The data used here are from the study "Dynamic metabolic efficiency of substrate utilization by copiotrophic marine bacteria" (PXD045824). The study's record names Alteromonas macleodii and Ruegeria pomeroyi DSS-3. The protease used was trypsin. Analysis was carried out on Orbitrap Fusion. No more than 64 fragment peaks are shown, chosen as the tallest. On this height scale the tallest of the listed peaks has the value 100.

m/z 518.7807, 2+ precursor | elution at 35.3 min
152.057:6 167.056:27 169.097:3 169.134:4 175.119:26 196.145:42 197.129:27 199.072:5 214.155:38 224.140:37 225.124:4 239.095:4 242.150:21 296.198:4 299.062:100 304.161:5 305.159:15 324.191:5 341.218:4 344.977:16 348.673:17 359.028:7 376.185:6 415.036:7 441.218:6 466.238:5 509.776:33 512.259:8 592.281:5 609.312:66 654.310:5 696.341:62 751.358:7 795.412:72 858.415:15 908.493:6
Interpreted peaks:
m/z 175.119: y1
m/z 304.161: y2
m/z 441.218: y3
m/z 512.259: y4
m/z 609.312: y5
m/z 305.159: y5^2
m/z 696.341: y6
m/z 348.673: y6^2
m/z 795.412: y7
m/z 908.493: y8
m/z 242.150: b2
m/z 341.218: b3
m/z 592.281: y5-17
m/z 224.140: b2-18
m/z 225.124: b2-17
m/z 324.191: b3-17
m/z 214.155: a2
m/z 509.776: p-18^2
m/z 169.097: internal PA
Best match: QLVSPAHER
Confidence: 0.99
Alternatives: n/a
Modified residues: none
Molecular formula: C44H73N15O14
Calculated mass: 1035.5461 Da
Error: +0.7 ppm
Explained intensity: 60%
Bond coverage: 8 of 8
Protein match: Elongation factor G (SPO3533, Q5LMN0)
Residues the ladder does not order: none